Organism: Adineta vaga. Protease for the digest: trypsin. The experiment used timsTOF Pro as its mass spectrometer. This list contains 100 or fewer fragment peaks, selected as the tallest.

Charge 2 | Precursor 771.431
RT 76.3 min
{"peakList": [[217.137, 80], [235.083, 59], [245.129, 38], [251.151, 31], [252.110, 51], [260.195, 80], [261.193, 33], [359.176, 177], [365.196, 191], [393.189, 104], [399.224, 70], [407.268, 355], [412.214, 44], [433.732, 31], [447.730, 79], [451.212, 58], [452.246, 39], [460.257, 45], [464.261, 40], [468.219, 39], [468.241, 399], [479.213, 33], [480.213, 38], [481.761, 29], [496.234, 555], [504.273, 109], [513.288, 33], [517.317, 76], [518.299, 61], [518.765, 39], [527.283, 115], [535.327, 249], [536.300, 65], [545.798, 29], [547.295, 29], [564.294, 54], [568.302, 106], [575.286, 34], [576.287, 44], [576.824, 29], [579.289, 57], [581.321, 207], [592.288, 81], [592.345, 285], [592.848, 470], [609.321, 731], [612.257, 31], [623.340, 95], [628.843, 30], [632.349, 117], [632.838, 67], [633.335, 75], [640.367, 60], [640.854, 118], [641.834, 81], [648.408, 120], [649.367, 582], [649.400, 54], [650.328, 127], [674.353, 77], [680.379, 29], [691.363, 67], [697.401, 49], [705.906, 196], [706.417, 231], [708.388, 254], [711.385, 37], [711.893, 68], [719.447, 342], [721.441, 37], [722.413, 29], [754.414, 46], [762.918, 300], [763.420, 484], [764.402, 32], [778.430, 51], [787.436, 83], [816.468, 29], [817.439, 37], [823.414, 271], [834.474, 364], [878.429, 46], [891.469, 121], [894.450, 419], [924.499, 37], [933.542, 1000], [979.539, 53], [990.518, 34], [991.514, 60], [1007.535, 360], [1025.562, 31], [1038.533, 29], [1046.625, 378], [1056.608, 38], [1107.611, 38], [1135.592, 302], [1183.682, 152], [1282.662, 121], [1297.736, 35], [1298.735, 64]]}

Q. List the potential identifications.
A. MINHIVDALQFLK (prob. 99%)

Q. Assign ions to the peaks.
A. 260.20 = y2 | 407.27 = y3 | 535.33 = y4 | 648.41 = y5 | 719.45 = y6 | 834.47 = y7 | 933.54 = y8 | 1046.63 = y9 | 1183.68 = y10 | 592.35 = y10²⁺ | 1297.74 = y11 | 649.37 = y11²⁺ | 705.91 = y12²⁺ | 245.13 = b2 | 359.18 = b3 | 496.23 = b4 | 609.32 = b5 | 708.39 = b6 | 823.41 = b7 | 412.21 = b7²⁺ | 894.45 = b8 | 447.73 = b8²⁺ | 1007.54 = b9 | 504.27 = b9²⁺ | 1135.59 = b10 | 568.30 = b10²⁺ | 1282.66 = b11 | 641.83 = b11²⁺ | 517.32 = y4-H2O | 518.30 = y4-NH3 | 816.47 = y7-H2O | 817.44 = y7-NH3 | 640.37 = y11-H2O²⁺ | 640.85 = y11-NH3²⁺ | 697.40 = y12-NH3²⁺ | 479.21 = b4-NH3 | 592.29 = b5-NH3 | 691.36 = b6-NH3 | 990.52 = b9-NH3 | 632.84 = b11-H2O²⁺ | 217.14 = a2 | 468.24 = a4 | 581.32 = a5 | 979.54 = a9 | 762.92 = parent-NH3²⁺ | 251.15 = HI internal | 252.11 = NH internal | 365.20 = INH internal | 399.22 = IVDA internal | 460.26 = ALQF internal | 464.26 = NHIV internal | 633.34 = b11-H2O²⁺ isotope | 763.42 = parent-NH3²⁺ isotope

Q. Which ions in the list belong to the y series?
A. y2, y3, y4, y5, y6, y7, y8, y9, y10, y11 and y12.